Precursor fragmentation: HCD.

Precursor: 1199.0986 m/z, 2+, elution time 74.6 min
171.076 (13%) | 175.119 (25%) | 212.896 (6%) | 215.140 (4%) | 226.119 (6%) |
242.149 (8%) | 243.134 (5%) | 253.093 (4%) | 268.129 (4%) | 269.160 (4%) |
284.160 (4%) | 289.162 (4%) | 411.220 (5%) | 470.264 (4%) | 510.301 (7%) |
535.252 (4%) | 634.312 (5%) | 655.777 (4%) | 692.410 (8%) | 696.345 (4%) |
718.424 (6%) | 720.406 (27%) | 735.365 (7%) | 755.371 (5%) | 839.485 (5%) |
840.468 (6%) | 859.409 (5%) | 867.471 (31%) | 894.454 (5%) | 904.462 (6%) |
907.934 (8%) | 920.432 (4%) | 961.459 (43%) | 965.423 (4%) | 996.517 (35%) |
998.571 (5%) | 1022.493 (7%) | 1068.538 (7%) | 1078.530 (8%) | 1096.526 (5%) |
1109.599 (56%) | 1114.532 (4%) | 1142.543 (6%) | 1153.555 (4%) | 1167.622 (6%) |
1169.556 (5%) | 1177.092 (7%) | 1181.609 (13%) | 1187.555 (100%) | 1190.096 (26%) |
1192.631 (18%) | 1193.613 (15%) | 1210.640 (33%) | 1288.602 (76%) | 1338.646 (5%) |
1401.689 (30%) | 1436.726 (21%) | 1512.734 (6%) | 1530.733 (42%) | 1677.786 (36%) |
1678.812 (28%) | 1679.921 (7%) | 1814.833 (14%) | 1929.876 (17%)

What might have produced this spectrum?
{"LGALLDHFEITPEPETSVTGDR": "99%"}

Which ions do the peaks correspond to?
{"1187.56": "y11", "1288.60": "y12", "1109.60": "b10", "961.46": "y9", "1530.73": "y14", "1677.79": "y15", "996.52": "b9", "1210.64": "b11", "867.47": "b8", "1401.69": "y13", "720.41": "b7", "1190.10": "precursor-18^2", "175.12": "y1", "1436.73": "b13", "1192.63": "b11-18", "1929.88": "y17", "1814.83": "y16", "692.41": "a7", "907.93": "y16^2", "242.15": "b3", "1078.53": "y19^2", "735.37": "y7", "1142.54": "y21^2", "1512.73": "y14-18", "243.13": "internal-EI", "634.31": "y6", "1169.56": "y11-18", "253.09": "internal-DH", "215.14": "internal-IT"}

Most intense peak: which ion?
At m/z 1187.555 the ion is y11, which denotes the last 11 residues (PEPETSVTGDR), charge 1+.